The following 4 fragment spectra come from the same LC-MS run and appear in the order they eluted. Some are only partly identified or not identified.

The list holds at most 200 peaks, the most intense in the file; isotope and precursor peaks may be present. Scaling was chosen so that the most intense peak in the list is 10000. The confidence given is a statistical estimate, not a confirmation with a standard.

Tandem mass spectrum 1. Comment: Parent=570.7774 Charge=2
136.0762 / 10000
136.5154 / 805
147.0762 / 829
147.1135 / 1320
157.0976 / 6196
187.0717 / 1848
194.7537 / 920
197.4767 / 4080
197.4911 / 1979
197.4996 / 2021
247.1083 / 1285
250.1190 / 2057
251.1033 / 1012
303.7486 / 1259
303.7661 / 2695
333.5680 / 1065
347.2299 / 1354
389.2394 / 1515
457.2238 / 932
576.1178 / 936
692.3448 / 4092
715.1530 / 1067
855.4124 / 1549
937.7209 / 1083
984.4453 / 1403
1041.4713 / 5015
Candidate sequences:
#1 VGEYSSELEK (0.99)
Explained intensity: 58% | Protein match: Fibrinogen beta chain (FGB, F6PH38)
Peak annotations:
mz,ion
136.0762,imm. Y
147.1135,y1
157.0976,b2
187.0717,int. GE
251.1033,int. YS
389.2394,y3
692.3448,y6
855.4124,y7
984.4453,y8
1041.4713,y9

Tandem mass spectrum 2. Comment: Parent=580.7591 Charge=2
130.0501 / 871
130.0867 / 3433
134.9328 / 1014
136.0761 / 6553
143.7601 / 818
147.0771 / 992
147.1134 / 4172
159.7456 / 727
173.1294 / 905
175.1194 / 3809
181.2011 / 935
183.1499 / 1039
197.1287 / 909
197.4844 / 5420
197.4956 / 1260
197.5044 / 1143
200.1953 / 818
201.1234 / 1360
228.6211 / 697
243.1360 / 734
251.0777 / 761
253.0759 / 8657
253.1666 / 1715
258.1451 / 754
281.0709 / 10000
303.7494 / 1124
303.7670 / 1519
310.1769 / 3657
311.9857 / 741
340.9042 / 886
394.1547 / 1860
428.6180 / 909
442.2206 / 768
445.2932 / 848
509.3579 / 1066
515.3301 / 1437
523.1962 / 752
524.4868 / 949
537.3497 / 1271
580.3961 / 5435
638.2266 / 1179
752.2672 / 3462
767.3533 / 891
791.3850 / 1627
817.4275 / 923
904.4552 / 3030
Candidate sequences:
#1 C[+39.9949]HLEDNVYK (0.75)
#2 something unlisted (0.25)
Peak annotations:
mz,ion
130.0867,y1-NH3
136.0761,imm. Y
147.1134,y1
243.1360,int. LE
253.0759,a2
281.0709,b2
310.1769,y2
394.1547,b3
523.1962,b4
638.2266,b5
752.2672,b6
767.3533,y6

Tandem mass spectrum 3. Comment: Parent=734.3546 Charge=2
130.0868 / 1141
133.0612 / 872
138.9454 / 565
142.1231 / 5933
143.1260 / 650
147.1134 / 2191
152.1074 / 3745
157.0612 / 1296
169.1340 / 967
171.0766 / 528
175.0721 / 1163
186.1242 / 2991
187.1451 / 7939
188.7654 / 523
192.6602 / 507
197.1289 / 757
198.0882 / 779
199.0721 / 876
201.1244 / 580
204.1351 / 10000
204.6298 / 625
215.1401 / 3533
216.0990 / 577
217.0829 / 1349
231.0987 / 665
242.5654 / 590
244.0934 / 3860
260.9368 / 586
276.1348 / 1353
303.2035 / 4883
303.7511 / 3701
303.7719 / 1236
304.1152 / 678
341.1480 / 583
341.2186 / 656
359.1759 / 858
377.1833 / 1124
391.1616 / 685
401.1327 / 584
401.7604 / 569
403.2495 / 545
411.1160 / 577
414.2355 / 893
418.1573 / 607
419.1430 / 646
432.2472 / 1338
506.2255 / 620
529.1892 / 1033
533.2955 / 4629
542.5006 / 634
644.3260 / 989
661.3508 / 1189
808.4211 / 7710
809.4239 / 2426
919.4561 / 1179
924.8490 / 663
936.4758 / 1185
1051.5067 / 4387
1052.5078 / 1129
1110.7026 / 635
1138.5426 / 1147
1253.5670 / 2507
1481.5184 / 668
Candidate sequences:
#1 LTDSN[+0.9840]QFQTEVGK (0.95)
Explained intensity: 70% | Protein match: Integrin beta (ITGB2, A0A5F5PN54)
Peak annotations:
mz,ion
130.0868,y1-NH3
147.1134,y1
186.1242,y2-H2O
187.1451,a2
197.1289,b2-H2O
199.0721,int. TD-H2O
204.1351,y2
215.1401,b2
216.0990,int. N[+0.9840]Q-CO
217.0829,int. TD
231.0987,int. TE
244.0934,int. N[+0.9840]Q
276.1348,int. QF
303.2035,y3
304.1152,int. TDS
377.1833,int. FQT
391.1616,int. N[+0.9840]QF
414.2355,y4-H2O
419.1430,int. TDSN[+0.9840]
432.2472,y4
506.2255,int. FQTE
533.2955,y5
644.3260,y6-NH3
661.3508,y6
808.4211,y7
809.4239,y7+i
919.4561,y8-NH3
936.4758,y8
1051.5067,y9
1052.5078,y9+i
1138.5426,y10
1253.5670,y11

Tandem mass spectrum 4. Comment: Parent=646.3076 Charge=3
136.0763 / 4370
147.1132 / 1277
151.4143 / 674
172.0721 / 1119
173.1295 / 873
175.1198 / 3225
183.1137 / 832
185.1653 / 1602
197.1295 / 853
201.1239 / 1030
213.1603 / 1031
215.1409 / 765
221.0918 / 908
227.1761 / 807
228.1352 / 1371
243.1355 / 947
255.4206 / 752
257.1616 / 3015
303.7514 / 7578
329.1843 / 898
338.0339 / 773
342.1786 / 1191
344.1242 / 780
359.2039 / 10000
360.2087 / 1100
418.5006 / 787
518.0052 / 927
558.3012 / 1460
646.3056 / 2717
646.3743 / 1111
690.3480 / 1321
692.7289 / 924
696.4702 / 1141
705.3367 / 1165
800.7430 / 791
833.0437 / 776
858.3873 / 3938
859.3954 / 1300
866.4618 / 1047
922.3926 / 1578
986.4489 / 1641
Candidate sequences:
#1 GGGLSSSLNLQGC[+57.0215]M[+15.9949]AQPSR at M+1 (0.80)
#2 GGGLSSSLDLQGC[+57.0215]M[+15.9949]AQPSR (0.05)
The fragments do not clearly separate these candidates.
Peak annotations for the first candidate:
mz,ion
172.0721,b3
175.1198,y1
228.1352,int. GGL
342.1786,y3-NH3
359.2039,y3
360.2087,y3+i
558.3012,y5
705.3367,y6
858.3873,y8-CH4SO
859.3954,y8-CH4SO+i
922.3926,y8
986.4489,y9-CH4SO

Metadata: Organism of origin: Equus caballus. Sample details: material: dental pulp of cheek tooth; extract: guanidine hydrochloride extract. The digesting enzyme was trypsin. Note that the instrument was Q Exactive HF.